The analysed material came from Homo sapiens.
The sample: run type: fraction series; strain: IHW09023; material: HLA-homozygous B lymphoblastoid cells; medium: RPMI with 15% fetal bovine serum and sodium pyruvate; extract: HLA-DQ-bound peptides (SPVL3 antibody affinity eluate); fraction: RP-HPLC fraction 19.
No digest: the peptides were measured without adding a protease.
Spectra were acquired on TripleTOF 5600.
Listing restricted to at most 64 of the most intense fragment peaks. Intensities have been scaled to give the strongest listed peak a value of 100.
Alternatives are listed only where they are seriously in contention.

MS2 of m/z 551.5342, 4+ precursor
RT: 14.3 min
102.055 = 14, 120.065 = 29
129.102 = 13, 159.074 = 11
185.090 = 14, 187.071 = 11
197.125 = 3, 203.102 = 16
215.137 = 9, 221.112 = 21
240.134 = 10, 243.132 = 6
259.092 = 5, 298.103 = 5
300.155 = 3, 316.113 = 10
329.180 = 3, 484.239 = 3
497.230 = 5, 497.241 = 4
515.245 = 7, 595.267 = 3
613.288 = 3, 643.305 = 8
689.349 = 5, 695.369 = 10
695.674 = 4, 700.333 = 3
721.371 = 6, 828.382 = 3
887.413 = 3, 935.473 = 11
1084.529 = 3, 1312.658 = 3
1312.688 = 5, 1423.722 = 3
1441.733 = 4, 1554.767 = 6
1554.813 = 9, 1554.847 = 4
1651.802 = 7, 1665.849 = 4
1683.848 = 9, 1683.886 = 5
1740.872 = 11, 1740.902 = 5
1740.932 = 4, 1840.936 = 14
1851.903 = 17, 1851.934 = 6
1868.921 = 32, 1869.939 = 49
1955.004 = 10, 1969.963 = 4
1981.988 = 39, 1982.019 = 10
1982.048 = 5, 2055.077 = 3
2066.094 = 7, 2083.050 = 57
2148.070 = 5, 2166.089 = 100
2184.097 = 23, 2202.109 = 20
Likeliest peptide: DAEKAQGQKKVEELEGEITT (very high)
Modifications: none
Precursor error: +2.8 ppm
Backbone bonds with an ion: 14 of 19
Protein match: Bone marrow stromal antigen 2 (BST2, Q10589)
Protein's organism: Homo sapiens
Order taken from the database: D1-A2, K4-A5, K9-E12
Interpreted peaks: y1 at 120.065 | y2 at 221.112 | b2 at 187.071 | b3 at 316.113 | b5 at 515.245 | b6 at 643.305 | b7 at 700.333 | b8 at 828.382 | b12 at 1312.688 | b13 at 1441.733 | b13++ at 721.371 | b14 at 1554.813 | b15 at 1683.848 | b16 at 1740.872 | b17 at 1869.939 | b17++ at 935.473 | b19+++ at 695.369 | y1-H2O at 102.055 | y2-H2O at 203.102 | b3-H2O at 298.103 | b5-H2O at 497.230 | b13-H2O at 1423.722 | b15-H2O at 1665.849 | b17-H2O at 1851.903 | a2 at 159.074 | internal LEG at 300.155 | internal AEK at 329.180